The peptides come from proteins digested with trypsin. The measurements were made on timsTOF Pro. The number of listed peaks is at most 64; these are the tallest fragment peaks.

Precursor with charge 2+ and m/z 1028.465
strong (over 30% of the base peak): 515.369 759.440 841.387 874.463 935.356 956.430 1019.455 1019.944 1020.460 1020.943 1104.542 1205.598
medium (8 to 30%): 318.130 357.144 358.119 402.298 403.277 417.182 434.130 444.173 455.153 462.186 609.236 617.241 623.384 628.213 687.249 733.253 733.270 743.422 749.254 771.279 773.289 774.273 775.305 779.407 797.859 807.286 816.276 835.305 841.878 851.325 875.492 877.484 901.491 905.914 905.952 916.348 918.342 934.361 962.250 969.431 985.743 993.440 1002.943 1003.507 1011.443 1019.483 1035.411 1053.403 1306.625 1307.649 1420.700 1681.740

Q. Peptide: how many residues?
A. It has 18 residues.

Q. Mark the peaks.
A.
y4: 515.369
y6: 759.440
y7: 874.463
y8: 1003.507
y9: 1104.542
y10: 1205.598
y11: 1306.625
y12: 1420.700
y13(2+): 797.859
y14: 1681.740
y14(2+): 841.387
y15(2+): 905.914
y16(2+): 956.430
b5: 462.186
b8: 851.325
b10: 1053.403
b4-H2O: 357.144
b5-H2O: 444.173
b7-NH3: 733.253
b9-H2O: 934.361
b9-NH3: 935.356
b10-H2O: 1035.411
prec-H2O(2+): 1019.455
prec-NH3(2+): 1019.944
internal-STE: 318.130

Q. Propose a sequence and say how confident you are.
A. GSTESC[Propionamide]NTTTEDEDLKVR, 99%